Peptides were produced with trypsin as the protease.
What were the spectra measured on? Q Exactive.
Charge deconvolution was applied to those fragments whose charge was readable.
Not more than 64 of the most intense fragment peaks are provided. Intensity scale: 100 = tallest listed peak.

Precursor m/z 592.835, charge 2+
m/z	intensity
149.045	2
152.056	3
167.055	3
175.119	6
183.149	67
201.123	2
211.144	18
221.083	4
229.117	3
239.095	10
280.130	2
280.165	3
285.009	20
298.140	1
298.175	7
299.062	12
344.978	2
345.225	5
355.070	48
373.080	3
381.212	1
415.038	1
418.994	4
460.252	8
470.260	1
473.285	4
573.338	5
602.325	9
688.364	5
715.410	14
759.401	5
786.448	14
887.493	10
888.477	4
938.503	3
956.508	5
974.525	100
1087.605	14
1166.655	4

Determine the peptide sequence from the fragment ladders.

Precursor (2+) at m/z 592.835: neutral mass 1183.655 Da.

y-ion series, C-terminus onward, starting at 19.018 (water plus a proton):
y1 175.119: +156.101 = R
y(n) 473.285: +298.166 = a gap that this step does not resolve
y(n) 602.325: +129.040 = E
y(n) 715.410: +113.085 = L/I
y(n) 786.448: +71.038 = A
y(n) 887.493: +101.045 = T
y(n) 974.525: +87.032 = S
y(n) 1087.605: +113.080 = L/I
Taking the last y ion from MH+ leaves 97.06 = P

b ions, from the N-terminus, starting at a proton (1.007):
b2 211.144: +210.137 = a gap (could be L/I + P, in either order)
b3 298.175: +87.031 = S
b5 470.260: +172.085 = a gap (could be A + T, in either order)

Putting the steps together: PLSTALE{298.166}R. This is not a full sequence. L stands for leucine or isoleucine, which have the same mass.

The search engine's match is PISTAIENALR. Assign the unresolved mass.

- NAL: calculated 298.164, observed 298.166
The peptide's calculated mass is 1183.656 Da.

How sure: 99%
Fragment assignments: 175.119: y1, 183.149: a2, 201.123: IS internal, 211.144: b2, 280.165: b3-H2O, 298.175: b3, 381.212: b4-H2O, 470.260: b5, 473.285: y4, 602.325: y5, 715.410: y6, 786.448: y7, 887.493: y8, 956.508: y9-H2O, 974.525: y9, 1087.605: y10